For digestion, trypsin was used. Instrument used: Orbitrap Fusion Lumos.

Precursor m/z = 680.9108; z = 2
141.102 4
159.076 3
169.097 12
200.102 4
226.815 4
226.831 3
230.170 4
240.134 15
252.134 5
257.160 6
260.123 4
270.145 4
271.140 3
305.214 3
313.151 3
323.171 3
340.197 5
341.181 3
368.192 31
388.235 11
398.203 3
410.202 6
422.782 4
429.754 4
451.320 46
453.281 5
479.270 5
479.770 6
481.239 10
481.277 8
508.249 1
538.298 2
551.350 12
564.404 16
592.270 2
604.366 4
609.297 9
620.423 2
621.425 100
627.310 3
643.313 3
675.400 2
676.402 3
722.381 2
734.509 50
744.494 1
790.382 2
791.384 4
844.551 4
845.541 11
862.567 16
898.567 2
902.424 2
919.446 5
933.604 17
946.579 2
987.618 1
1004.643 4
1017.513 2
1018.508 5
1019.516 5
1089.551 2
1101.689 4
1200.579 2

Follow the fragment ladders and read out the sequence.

A neutral mass of 1359.807 Da follows from the precursor at m/z 680.9108 with charge 2+.

y ladder (C-terminus first), start = water + proton (19.018):
y1 451.320: +432.302 = K(+304.21)
y2 564.404: +113.084 = L/I
y3 621.425: +57.021 = G
y4 734.509: +113.084 = L/I
y5 862.567: +128.058 = Q
y6 933.604: +71.037 = A
y7 1004.643: +71.039 = A
y8 1101.689: +97.046 = P
Last y -> MH+ (whole peptide): 259.13 = maybe C + R; order not shown

Reading from the N-terminal end, the b series starts at a proton (1.007):
b2 159.076: +158.069 = maybe A + S, or G + T; order not shown
b3 260.123: +101.047 = T
b(n) 627.310: +367.187 = a gap, left open

From these steps alone: [gap 158.069]TPAAQLGLK(tmtpro). L = Leu or Ile.

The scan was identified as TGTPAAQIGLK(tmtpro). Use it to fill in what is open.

TG weighs 158.069, for the gap of 158.069.
Calculated mass 1359.805 Da; observed 1359.807 Da.

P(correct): 0.99
Peak labels: y1 +K(tmtpro) at 451.320 | y2 +L at 564.404 | y3 +G at 621.425 | y4 +I at 734.509 | y5 +Q at 862.567 | y6 +A at 933.604 | y7 +A at 1004.643 | y8 +P at 1101.689 | y8(2+) at 551.350 | b2 +TG at 159.076 | b3 +T at 260.123 | b7 at 627.310 | y5-NH3 at 845.541 | y7-NH3 at 987.618 | b5-H2O at 410.202 | b6-H2O at 481.239 | b7-H2O at 609.297 | b8-H2O at 722.381 | internal PA-CO at 141.102 | internal PA at 169.097 | internal AQ at 200.102 | internal PAA at 240.134 | internal TPA-H2O at 252.134 | internal TPA at 270.145 | internal AAQ at 271.140 | internal TPAA at 341.181 | internal PAAQ at 368.192 | internal PAAQI at 481.277 | internal PAAQIG at 538.298 | tag ion at 305.214